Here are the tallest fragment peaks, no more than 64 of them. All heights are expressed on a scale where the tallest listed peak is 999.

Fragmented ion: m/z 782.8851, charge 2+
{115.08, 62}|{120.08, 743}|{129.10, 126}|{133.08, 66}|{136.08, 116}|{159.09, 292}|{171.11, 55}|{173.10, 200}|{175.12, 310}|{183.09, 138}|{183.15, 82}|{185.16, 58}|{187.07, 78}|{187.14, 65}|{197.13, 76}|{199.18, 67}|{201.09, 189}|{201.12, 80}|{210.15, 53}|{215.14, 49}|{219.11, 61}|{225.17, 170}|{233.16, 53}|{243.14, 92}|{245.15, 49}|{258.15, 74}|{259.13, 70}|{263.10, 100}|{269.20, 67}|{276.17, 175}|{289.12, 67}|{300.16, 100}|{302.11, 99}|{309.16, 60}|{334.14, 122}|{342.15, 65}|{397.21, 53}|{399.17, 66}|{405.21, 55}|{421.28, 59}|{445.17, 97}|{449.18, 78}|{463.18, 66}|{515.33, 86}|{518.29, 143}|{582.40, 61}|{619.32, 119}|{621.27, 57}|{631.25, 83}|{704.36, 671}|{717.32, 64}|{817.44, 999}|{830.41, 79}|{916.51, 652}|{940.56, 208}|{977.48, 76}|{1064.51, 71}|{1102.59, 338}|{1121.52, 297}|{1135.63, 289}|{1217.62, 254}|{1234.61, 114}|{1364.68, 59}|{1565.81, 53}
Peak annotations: 175.12: y1+ +R, 276.17: y2+ +T, 405.21: y3+ +E, 518.29: y4+ +I, 704.36: y6+ +GE, 817.44: y7+ +I, 916.51: y8+ +V, 1102.59: y9+ +W, 1217.62: y10+ +D, 1364.68: y11+ +F, 201.09: b2+ +EA, 463.18: b4+ +FD, 258.15: y2-H2O+, 445.17: b4-H2O+, 631.25: b5-H2O+, 171.11: int IG, 215.14: int EI-CO, 243.14: int EI, 263.10: int FD, 300.16: int IGE, 302.11: int DW, 334.14: int AFD, 449.18: int FDW, 120.08: immonium F, 159.09: immonium W
Candidate peptides:
* EAFDWVIGEIETR: 99%
Chemical formula: C71H105N17O23
Error: -0.8 ppm
Bond coverage: 10 of 12
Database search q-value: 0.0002
Precursor neutral mass: 1563.756 Da
Stretches of unproven order: E1-A2, G8-E9

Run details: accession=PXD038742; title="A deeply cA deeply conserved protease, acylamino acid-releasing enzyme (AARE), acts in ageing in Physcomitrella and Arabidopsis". Experimental condition: organism: Physcomitrella patens. The protein sample was treated with trypsin for digestion. The experiment used Q Exactive as its mass spectrometer.